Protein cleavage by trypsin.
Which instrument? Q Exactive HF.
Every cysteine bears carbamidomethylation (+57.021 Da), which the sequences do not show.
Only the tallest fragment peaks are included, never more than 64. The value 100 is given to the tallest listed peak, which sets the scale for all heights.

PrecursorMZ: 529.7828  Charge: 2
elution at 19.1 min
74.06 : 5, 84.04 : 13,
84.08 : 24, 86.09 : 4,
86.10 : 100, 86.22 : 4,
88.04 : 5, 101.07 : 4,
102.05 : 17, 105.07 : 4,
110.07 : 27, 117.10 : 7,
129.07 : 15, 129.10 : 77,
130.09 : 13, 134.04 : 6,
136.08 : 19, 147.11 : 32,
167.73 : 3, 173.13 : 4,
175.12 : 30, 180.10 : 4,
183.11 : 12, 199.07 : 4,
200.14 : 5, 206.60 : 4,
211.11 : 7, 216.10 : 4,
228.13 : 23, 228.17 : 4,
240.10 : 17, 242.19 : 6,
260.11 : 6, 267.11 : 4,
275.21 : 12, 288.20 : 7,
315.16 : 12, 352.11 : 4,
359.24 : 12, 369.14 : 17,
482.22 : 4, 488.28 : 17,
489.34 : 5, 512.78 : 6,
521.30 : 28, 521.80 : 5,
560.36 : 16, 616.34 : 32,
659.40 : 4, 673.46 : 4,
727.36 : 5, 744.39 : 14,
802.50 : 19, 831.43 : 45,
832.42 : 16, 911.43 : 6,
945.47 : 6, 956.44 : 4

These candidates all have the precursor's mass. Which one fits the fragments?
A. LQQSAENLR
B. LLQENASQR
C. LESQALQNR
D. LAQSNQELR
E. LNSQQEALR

Answer E: LNSQQEALR.

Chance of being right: 0.99
Peak assignments:
84.04: Imm-E-H2O
86.10: Imm-L/I
101.07: Imm-Q
102.05: Imm-E
175.12: y1
200.14: a2
211.11: b2-NH3
228.13: b2
288.20: y2
315.16: b3
359.24: y3
488.28: y4
616.34: y5
744.39: y6
831.43: y7
945.47: y8